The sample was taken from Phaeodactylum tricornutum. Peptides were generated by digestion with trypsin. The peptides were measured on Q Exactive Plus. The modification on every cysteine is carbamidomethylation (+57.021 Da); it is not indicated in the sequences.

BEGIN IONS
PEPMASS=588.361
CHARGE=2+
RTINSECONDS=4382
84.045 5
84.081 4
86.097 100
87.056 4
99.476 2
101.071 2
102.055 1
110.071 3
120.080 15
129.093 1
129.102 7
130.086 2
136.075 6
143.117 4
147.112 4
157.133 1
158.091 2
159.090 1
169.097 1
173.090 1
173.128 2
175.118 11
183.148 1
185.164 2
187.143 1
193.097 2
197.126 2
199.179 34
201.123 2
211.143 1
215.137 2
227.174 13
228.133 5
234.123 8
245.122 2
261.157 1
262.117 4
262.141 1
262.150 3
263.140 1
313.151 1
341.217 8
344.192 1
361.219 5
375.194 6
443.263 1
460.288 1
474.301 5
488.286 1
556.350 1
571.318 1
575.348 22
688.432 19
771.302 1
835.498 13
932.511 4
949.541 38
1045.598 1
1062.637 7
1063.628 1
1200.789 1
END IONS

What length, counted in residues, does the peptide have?
Its length is 10 residues.

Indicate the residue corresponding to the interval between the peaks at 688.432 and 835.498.
The residue matching the gap of 147.066 is phenylalanine (F), residue mass 147.068.

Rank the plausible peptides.
ILNFLTLVSR
Assignment confidence: 99%

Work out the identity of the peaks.
175.118: y1 +R, 262.150: y2 +S, 361.219: y3 +V, 474.301: y4 +L, 575.348: y5 +T, 688.432: y6 +L, 835.498: y7 +F, 949.541: y8 +N, 227.174: b2 +IL, 341.217: b3 +N, 488.286: b4 +F, 158.091: y1-NH3, 245.122: y2-NH3, 344.192: y3-NH3, 932.511: y8-NH3, 1045.598: y9-NH3, 199.179: a2, 460.288: a4, 187.143: internal LT-CO, 197.126: internal LT-H2O, 215.137: internal LT, 228.133: internal LN, 234.123: internal NF-CO, 261.157: internal FL, 262.117: internal NF, 86.097: imm(L/I), 87.056: imm(N), 120.080: imm(F)